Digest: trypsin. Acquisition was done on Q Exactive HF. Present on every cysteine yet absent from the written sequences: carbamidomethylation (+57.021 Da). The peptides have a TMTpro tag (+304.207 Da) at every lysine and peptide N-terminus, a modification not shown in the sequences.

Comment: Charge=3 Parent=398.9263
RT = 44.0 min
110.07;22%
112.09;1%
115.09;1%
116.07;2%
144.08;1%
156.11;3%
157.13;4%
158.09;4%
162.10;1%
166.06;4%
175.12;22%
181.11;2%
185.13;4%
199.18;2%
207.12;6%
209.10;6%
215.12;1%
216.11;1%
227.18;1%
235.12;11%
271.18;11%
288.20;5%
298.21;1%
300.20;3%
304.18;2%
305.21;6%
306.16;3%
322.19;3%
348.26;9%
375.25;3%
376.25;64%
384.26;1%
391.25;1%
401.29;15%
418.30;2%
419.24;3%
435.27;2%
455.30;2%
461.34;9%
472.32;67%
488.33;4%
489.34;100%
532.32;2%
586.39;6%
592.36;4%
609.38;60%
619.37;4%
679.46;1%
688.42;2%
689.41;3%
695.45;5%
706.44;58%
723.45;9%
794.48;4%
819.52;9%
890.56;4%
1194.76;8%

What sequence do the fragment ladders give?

Taking the precursor at m/z 398.9263 with its charge of 3+, we get a neutral mass of 1193.757 Da.

y series (read from the C-terminus; start 19.018, water plus a proton):
y1 175.12: +156.10 = R
y2 288.20: +113.08 = L/I
y3 401.29: +113.09 = L/I
y4 472.32: +71.03 = A
y5 609.38: +137.06 = H
y6 706.44: +97.06 = P
y7 819.52: +113.08 = L/I
What is left from the last y ion to MH+: 375.24 = A with the terminal +304.21

b ladder, read from the N-terminal end, beginning with a proton (1.007):
b1 376.25: +375.24 = A with the terminal +304.21
b2 489.34: +113.09 = L/I
b3 586.39: +97.05 = P
b4 723.45: +137.06 = H
b5 794.48: +71.03 = A
From the end of the b ladder to the whole peptide (MH+, less water): 382.27 = unidentified residues

The peptide that matches is ALPHAILR, with a calculated mass of 1193.757 Da. Caveat: nothing in these steps tells L from I.

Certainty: very high, 99%
Assignments:
* 489.34 = b2+
* 472.32 = y4+
* 376.25 = b1+
* 609.38 = y5+
* 706.44 = y6+
* 175.12 = y1+
* 110.07 = H immonium
* 401.29 = y3+
* 235.12 = internal PH
* 271.18 = y2-NH3+
* 723.45 = b4+
* 461.34 = a2+
* 348.26 = a1+
* 819.52 = y7+
* 1194.76 = precursor+
* 305.21 = whole tag
* 209.10 = internal HA
* 586.39 = b3+
* 207.12 = internal PH-CO
* 695.45 = a4+
* 288.20 = y2+
* 794.48 = b5+
* 158.09 = y1-NH3+
* 157.13 = internal AI-CO
* 185.13 = internal AI
* 592.36 = y5-NH3+
* 322.19 = internal HAI
* 419.24 = internal LPHA
* 689.41 = y6-NH3+
* 306.16 = internal PHA
* 455.30 = y4-NH3+
* 532.32 = internal PHAIL
* 435.27 = internal HAIL
* 181.11 = internal HA-CO
* 199.18 = internal IL-CO
* 384.26 = y3-NH3+
* 112.09 = R-NH3 immonium
* 227.18 = internal IL
* 298.21 = internal AIL